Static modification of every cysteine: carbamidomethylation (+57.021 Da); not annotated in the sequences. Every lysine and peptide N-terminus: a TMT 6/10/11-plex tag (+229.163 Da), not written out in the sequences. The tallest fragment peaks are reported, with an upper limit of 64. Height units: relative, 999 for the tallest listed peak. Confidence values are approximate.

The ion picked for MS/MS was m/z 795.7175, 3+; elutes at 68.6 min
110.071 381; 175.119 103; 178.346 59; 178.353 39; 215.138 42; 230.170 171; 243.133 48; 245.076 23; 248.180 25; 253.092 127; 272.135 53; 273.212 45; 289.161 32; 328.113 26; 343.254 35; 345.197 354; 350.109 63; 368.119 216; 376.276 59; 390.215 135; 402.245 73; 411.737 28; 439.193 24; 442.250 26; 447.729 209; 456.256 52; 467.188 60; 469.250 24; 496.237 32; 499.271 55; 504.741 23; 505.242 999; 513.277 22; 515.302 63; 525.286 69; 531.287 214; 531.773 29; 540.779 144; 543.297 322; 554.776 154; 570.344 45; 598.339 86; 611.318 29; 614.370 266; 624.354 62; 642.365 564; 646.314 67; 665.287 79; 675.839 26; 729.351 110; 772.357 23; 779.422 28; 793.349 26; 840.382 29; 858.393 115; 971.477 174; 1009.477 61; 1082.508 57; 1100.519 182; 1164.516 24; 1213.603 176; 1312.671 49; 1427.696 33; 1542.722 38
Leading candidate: DPTVHDDVLELEM[+15.9949]DELNR
How sure: confident, 99%
Alternative assignments: -
Modified residues: oxidation on M13; Molecular formula: C97[13C]4H162N25[15N]O38S; Precursor mass error: -2.6 ppm; Matched intensity: 86%; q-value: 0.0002; Stretches of unproven order: L11-E12
Assignments: 175.12 is y1 +R; 289.16 is y2 +N; 402.25 is y3 +L; 531.29 is y4 +E; 646.31 is y5 +D; 793.35 is y6 +M[+15.9949]; 1164.52 is y9 +ELE; 345.20 is b1 +D; 442.25 is b2 +P; 543.30 is b3 +T; 642.37 is b4 +V; 779.42 is b5 +H; 390.22 is b5^2; 447.73 is b6^2 +D; 1009.48 is b7 +D; 505.24 is b7^2; 554.78 is b8^2 +V; 611.32 is b9^2 +L; 675.84 is b10^2 +E; 272.14 is y2-17; 513.28 is y4-18; 729.35 is y6-64; 858.39 is y7-64; 971.48 is y8-64; 1100.52 is y9-64; 1213.60 is y10-64; 1312.67 is y11-64; 1427.70 is y12-64; 1542.72 is y13-64; 525.29 is b3-18; 624.35 is b4-18; 496.24 is b7-18^2; 515.30 is a3; 614.37 is a4; 215.14 is int LE-28; 243.13 is int LE; 245.08 is int DE; 253.09 is int HD; 368.12 is int HDD; 467.19 is int VHDD; 665.29 is int PTVHDD; 110.07 is imm H; 230.17 is tag ion

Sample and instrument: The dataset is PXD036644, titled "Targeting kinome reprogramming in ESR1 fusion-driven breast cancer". Species listed for the study: Homo sapiens and Mus musculus. The study profiles proteome, phosphoproteome and enriched kinome of estrogen receptor-positive breast cancer patient-derived xenograft tumors, including ESR1 fusion-driven models, to find kinase reprogramming that could be targeted. Tumors were compared in multiplexed TMT experiments with deep fractionation and by targeted kinobead assays. Sample details: material: patient-derived xenograft tumor; clinical group: ER-positive breast cancer; fraction: 04. The digesting enzyme was trypsin. The spectra come from LTQ Orbitrap, and fragmentation was by HCD.